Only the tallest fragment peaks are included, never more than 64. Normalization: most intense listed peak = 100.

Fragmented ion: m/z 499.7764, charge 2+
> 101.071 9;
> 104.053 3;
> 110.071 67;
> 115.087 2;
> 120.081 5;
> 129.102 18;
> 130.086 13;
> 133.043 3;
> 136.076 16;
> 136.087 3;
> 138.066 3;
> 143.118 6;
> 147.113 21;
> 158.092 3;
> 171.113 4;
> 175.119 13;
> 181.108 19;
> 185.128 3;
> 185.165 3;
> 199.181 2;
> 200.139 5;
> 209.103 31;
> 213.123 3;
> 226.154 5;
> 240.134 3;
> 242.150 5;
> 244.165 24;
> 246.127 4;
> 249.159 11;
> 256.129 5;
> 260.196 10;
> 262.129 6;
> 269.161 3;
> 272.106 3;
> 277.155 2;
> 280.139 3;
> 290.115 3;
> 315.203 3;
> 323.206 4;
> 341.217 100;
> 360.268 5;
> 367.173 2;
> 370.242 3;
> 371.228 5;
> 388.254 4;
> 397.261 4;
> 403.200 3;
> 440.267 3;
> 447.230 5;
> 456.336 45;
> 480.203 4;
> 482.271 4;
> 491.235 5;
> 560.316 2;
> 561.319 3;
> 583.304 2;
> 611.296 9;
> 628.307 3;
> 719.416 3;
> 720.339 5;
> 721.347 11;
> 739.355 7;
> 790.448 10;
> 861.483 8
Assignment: HAASMLQLK
How sure: confident
Molecular formula: C43H75N13O12S; Monoisotopic mass: 997.5379 Da; Intensity explained: 46%; Bonds covered: 7 of 8; Protein match: Uncharacterized protein (PCOR1329_LOCUS50303, A0ABN9UR51)
Identified fragments:
110.071: H immonium
209.103: b(2)+
147.113: y(1)+
181.108: a(2)+
129.102: y(1)-H2O+
130.086: y(1)-NH3+
721.347: b(7)-H2O+
790.448: y(7)+
260.196: y(2)+
611.296: b(6)+
101.071: Q immonium
861.483: y(8)+
739.355: b(7)+
262.129: b(3)-H2O+
371.228: y(3)-NH3+
480.203: b(5)-H2O+
388.254: y(3)+
403.200: int ASML
280.139: b(3)+
290.115: int ASM
719.416: y(6)+
370.242: y(3)-H2O+
272.106: int ASM-H2O
104.053: M immonium
367.173: b(4)+
583.304: a(6)+

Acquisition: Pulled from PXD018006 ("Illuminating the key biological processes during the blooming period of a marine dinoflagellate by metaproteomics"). Sample organism: Prorocentrum donghaiense. Metaproteomic comparison of field-collected cells of the bloom-forming marine dinoflagellate Prorocentrum donghaiense at non-bloom, mid-bloom and late-bloom stages, asking how high biomass growth is sustained under low CO2 and inorganic nutrients. The deposited runs appear to be high-pH fractions of peptide samples. Experimental condition: material: cells (field phytoplankton); setting: coastal sea, dinoflagellate bloom area; extract: tryptic peptides, high-pH reversed-phase fraction. The sample was digested using trypsin. Fragmentation was carried out by HCD, with Q Exactive HF as the instrument.